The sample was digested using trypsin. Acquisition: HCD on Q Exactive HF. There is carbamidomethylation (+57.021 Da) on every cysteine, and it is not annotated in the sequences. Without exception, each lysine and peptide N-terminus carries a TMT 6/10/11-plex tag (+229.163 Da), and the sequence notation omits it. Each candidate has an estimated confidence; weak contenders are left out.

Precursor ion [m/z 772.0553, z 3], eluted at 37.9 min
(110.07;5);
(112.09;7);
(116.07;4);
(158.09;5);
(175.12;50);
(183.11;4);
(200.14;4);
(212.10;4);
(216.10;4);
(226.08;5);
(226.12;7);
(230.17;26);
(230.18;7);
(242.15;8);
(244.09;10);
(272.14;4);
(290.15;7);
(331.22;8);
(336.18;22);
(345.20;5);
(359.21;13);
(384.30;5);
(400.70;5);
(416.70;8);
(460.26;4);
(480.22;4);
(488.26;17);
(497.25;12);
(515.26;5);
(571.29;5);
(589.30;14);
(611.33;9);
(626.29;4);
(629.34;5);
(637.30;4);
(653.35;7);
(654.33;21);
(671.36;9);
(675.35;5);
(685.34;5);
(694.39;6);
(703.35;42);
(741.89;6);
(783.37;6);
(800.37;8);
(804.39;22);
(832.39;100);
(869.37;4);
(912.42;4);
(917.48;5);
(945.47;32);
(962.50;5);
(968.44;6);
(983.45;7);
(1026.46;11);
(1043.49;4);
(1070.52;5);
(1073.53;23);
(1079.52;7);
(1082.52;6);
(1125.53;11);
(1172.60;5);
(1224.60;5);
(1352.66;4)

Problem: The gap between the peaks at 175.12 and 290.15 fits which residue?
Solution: Here the gap is 115.03, a match for aspartate (D) with its residue mass of 115.03.

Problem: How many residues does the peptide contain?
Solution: Residues: 17.

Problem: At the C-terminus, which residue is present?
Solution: R, that is, arginine.

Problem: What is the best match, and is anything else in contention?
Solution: EETNEIQVVNEEPQRDR
Confidence: confident, 99%

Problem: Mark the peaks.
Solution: immonium R-NH3 at 112.09 | y1-NH3+ at 158.09 | y1+ at 175.12 | internal TN at 216.10 | internal NE-H2O at 226.08 | internal PQ at 226.12 | whole tag at 230.17 | internal IQ at 242.15 | internal NE at 244.09 | y2-H2O+ at 272.14 | y2+ at 290.15 | a1+ at 331.22 | y5++ at 336.18 | b1+ at 359.21 | y6++ at 400.70 | a2+ at 460.26 | b2+ at 488.26 | internal PQRD at 497.25 | b3-H2O+ at 571.29 | b3+ at 589.30 | y5-H2O+ at 653.35 | y5-NH3+ at 654.33 | y5+ at 671.36 | a4+ at 675.35 | y11++ at 685.34 | b4+ at 703.35 | y12++ at 741.89 | y6-NH3+ at 783.37 | a5+ at 804.39 | b5+ at 832.39 | y7-NH3+ at 912.42 | a6+ at 917.48 | b6+ at 945.47 | y8-NH3+ at 1026.46 | y8+ at 1043.49 | b16++ at 1070.52 | b7+ at 1073.53 | y9-NH3+ at 1125.53 | b8+ at 1172.60 | y10-NH3+ at 1224.60 | y11-NH3+ at 1352.66

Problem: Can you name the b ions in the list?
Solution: b1, b2, b3, b4, b5, b6, b7, b8 and b16.

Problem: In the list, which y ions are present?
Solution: y1, y2, y5, y6, y8, y11 and y12.

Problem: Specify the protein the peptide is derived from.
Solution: Golgi membrane protein 1 (GOLM1, Q8NBJ4), residues 253 to 269.